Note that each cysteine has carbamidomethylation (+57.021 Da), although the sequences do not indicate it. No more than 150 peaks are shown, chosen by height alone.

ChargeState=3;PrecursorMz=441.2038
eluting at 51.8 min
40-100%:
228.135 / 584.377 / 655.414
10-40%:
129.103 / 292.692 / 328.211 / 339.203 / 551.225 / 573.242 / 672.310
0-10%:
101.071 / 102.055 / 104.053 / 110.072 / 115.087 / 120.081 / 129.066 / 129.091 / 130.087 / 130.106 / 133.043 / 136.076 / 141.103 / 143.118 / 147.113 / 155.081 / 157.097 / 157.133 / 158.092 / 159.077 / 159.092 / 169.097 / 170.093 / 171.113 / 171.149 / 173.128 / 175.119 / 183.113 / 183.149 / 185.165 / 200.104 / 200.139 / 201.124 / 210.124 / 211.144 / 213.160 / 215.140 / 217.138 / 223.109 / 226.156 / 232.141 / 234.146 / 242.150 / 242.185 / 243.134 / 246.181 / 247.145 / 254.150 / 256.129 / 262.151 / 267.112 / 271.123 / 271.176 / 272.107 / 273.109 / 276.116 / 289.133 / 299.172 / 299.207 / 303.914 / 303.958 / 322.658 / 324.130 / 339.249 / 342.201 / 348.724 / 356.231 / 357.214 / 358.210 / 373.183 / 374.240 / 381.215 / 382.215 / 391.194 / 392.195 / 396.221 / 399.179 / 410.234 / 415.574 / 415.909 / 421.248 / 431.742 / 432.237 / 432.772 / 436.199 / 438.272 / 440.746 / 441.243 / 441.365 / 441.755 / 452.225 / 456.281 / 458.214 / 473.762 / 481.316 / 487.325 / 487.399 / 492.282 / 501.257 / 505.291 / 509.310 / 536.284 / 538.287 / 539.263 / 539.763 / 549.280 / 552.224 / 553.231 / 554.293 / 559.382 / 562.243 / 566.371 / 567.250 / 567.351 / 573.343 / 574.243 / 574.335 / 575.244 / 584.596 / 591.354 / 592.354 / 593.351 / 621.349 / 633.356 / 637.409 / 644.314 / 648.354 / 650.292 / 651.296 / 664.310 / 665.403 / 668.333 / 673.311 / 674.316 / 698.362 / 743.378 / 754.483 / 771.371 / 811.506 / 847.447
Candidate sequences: {"RWDDVVCESR": "90%"}
Calculated mass: 1320.5881 Da
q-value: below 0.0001
Protein: Laminin subunit beta-2 (Lamb2, Q61292)
Protein positions: 199-208
Order taken from the database: R1-D3
Peaks accounted for: 102.06 = immonium E; 133.04 = immonium C(cam); 158.09 = y(1)-NH3; 159.09 = immonium W; 175.12 = y(1); 262.15 = y(2); 267.11 = y(4)-H2O(2+); 276.12 = y(4)(2+); 373.18 = y(3)-H2O; 391.19 = y(3); 392.20 = y(3) isotope; 458.21 = b(3); 551.23 = y(4); 552.22 = y(4) isotope; 553.23 = y(4) 2nd isotope; 573.24 = b(4); 574.24 = b(4) isotope; 575.24 = b(4) 2nd isotope; 644.31 = a(5); 650.29 = y(5); 651.30 = y(5) isotope; 672.31 = b(5); 673.31 = b(5) isotope; 674.32 = b(5) 2nd isotope
Likely co-fragmented peptide: AGVAPLQVK (2+), giving 129.07 = b(2); 147.11 = y(1); 228.14 = b(3); 246.18 = y(2); 299.17 = b(4); 374.24 = y(3); 396.22 = b(5); 487.33 = y(4); 509.31 = b(6); 584.38 = y(5); 655.41 = y(6); 754.48 = y(7); 811.51 = y(8)

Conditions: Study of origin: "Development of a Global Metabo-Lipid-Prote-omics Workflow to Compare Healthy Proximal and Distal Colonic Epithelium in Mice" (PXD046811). The sample originates from Mus musculus. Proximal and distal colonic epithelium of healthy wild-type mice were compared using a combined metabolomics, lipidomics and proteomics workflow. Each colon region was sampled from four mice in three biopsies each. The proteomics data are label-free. Sample details: genotype: wild type; health: healthy. Proteolysis was carried out with trypsin. Tandem mass spectra were obtained on Q Exactive HF-X by means of HCD fragmentation.